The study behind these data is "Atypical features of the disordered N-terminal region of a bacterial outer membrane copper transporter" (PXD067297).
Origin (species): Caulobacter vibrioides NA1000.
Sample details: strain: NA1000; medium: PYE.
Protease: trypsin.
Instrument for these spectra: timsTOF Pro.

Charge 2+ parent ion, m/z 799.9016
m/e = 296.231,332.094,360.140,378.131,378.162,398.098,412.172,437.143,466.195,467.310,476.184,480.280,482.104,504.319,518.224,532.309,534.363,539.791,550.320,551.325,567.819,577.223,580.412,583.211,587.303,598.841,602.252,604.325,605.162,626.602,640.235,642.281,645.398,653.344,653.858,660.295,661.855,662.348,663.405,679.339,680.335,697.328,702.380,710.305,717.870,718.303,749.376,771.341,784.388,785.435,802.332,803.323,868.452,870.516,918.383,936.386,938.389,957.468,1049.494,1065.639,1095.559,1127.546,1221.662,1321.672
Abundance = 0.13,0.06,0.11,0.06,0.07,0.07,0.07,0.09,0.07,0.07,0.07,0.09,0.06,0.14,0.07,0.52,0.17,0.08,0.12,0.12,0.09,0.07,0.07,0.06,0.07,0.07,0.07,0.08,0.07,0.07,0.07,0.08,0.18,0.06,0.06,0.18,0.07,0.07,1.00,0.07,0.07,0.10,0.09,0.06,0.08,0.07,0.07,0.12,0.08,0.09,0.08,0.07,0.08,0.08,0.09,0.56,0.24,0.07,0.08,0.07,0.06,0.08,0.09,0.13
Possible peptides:
  EPPILLPGAADFTEE (medium, 80%)
Neutral mass: 1597.789 Da
Annotation: y3-H2O+ at 360.140 | int. FTE at 378.162 | b5-H2O+ at 532.309 | int. PPILL at 534.363 | b5+ at 550.320 | y5+ at 640.235 | b6-H2O+ at 645.398 | b6+ at 663.405 | b9-H2O+ at 870.516 | y9-H2O+ at 918.383 | y9+ at 936.386 | y10+ at 1049.494 | b12+ at 1221.662